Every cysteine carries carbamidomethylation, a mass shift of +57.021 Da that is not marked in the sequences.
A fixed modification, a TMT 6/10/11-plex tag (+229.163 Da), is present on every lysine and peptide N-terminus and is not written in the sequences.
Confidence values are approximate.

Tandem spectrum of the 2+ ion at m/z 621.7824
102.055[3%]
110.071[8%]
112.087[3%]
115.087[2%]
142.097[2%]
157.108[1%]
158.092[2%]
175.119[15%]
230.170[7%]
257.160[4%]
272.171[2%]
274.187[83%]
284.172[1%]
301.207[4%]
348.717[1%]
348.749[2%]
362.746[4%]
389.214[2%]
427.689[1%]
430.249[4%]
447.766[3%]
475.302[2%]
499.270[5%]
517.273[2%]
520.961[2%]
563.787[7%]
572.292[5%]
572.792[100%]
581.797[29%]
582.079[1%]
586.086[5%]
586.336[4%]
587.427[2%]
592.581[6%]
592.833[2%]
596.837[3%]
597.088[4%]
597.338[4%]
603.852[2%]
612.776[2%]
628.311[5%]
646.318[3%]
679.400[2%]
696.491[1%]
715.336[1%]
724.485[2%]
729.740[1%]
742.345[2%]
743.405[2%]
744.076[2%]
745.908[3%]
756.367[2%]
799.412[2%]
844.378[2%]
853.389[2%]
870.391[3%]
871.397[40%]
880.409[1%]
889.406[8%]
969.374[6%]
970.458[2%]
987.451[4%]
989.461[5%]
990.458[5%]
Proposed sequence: AES(+79.97)EQDVR (very high)
Modifications: phosphorylation on S3
Chemical formula: C44[13C]4H81N13[15N]O22P
Calculated mass: 1241.5492 Da
Error: +0.8 ppm
From protein: THO complex subunit 5 homolog (thoc5, Q6NY52)
Precursor neutral mass: 1241.550 Da
Residues the ladder does not order: none
Marked peaks: p-H3PO4(2+) (572.792); y2 (274.187); b6-H3PO4 (871.397); y1 (175.119); whole tag (230.170); b6 (969.374); b3-H3PO4 (499.270); b4-H3PO4 (628.311); b1 (301.207); b2 (430.249); y2-NH3 (257.160); y5 (646.318); imm E (102.055); imm R-NH3 (112.087); y7-H3PO4 (844.378); y4 (517.273); b5-H3PO4 (756.367); p-H2O(2+) (612.776); y1-NH3 (158.092); b7-H3PO4 (970.458); y3 (389.214); y6-H3PO4 (715.336); y1-H2O (157.108)

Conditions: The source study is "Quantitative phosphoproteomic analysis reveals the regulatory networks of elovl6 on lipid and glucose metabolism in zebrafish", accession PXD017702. The sample comes from Danio rerio. Conditions of this sample: material: liver; extract: IMAC phosphopeptide enrichment; tmt mix: wild type and elovl6 knockout livers. Digested with trypsin. Instrument: Q Exactive Plus, HCD.